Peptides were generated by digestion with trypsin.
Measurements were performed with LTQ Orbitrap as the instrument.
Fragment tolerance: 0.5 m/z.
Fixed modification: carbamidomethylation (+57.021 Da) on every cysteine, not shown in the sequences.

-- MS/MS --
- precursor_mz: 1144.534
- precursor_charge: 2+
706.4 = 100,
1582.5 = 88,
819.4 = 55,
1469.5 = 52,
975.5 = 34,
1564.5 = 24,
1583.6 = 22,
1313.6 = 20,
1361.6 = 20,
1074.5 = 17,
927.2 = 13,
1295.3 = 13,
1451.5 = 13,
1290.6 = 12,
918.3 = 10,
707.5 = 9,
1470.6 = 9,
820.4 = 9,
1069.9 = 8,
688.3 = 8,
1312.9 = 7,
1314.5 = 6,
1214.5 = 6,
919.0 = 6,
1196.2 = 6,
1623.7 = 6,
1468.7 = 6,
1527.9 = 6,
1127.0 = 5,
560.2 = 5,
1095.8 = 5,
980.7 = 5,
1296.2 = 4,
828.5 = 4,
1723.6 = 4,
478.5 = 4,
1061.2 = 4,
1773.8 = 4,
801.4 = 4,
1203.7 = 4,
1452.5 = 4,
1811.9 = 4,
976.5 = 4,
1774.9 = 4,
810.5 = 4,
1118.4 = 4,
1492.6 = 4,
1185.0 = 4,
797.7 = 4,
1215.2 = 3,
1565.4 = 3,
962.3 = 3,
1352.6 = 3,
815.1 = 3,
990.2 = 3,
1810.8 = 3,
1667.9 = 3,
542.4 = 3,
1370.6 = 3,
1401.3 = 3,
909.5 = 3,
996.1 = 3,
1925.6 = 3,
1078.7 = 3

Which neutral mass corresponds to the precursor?
2287.053 Da, the result of (m/z minus 1.00728) times 2.

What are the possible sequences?
TSDDFVYVASEVGVIPMDESK (99%)

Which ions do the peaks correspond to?
688.3 -> y6-H2O, 706.4 -> y6, 707.5 -> y6 M+1, 801.4 -> y7-H2O, 810.5 -> b7-H2O, 819.4 -> y7, 820.4 -> y7 M+1, 828.5 -> b7, 909.5 -> b8-H2O, 918.3 -> y8, 927.2 -> b8, 975.5 -> y9, 976.5 -> y9 M+1, 1074.5 -> y10, 1203.7 -> y11, 1214.5 -> b11, 1290.6 -> y12, 1295.3 -> b12-H2O, 1296.2 -> b12-H2O M+1, 1313.6 -> b12, 1314.5 -> b12 M+1, 1352.6 -> b13-H2O, 1361.6 -> y13, 1370.6 -> b13, 1451.5 -> b14-H2O, 1452.5 -> b14-H2O M+1, 1469.5 -> b14, 1470.6 -> b14 M+1, 1564.5 -> b15-H2O, 1565.4 -> b15-H2O M+1, 1582.5 -> b15, 1583.6 -> b15 M+1, 1623.7 -> y15, 1810.8 -> b17, 1811.9 -> b17 M+1

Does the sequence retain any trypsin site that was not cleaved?
None present.

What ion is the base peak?
The peak at m/z 706.4 is assigned to y6, which represents the last 6 residues (PMDESK), charge 1+.